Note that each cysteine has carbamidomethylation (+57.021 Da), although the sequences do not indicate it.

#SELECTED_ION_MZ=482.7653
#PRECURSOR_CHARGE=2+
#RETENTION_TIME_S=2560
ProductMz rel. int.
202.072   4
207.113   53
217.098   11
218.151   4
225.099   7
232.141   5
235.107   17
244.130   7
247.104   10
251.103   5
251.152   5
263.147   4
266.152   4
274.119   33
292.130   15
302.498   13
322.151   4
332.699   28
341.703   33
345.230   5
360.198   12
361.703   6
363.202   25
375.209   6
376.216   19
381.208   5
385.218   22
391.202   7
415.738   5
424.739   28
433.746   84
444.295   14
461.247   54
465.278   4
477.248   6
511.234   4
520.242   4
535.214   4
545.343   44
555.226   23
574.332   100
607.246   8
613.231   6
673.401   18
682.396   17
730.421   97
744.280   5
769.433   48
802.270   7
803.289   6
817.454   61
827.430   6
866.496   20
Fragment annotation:
232.141: y2 +GR
360.198: y3 +Q
461.247: y4 +T
574.332: y5 +I
673.401: y6 +V
730.421: y7 +G
817.454: y8 +S
235.107: b2 +FS
292.130: b3 +G
391.202: b4 +V
217.098: b2-H2O
274.119: b3-H2O
207.113: a2
363.202: a4
244.130: int(SGV)
Potential peptides: {"FSGVITQGR": 0.99}
Calculated mass: 963.5138 Da
Error: +2.3 ppm
Share of listed intensity explained: 50%
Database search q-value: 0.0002
Source protein: Probable carboxypeptidase X1 (CPXM1, Q96SM3)

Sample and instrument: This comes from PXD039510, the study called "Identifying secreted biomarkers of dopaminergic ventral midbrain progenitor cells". Taxon: Homo sapiens. Secreted proteins from human embryonic stem cell-derived caudal (dopaminergic) and rostral ventral midbrain progenitor cultures were compared by shotgun proteomics to find supernatant biomarkers for quality control of cell therapy products for Parkinson's disease. The two variants differ only by FGF8b addition at day 9 for the caudal condition; global supernatant and extracellular-vesicle enriched fractions were analysed. The sample: method: label-free LC-MS/MS, Q Exactive HF-X. The digestion used trypsin. Dissociation method: HCD.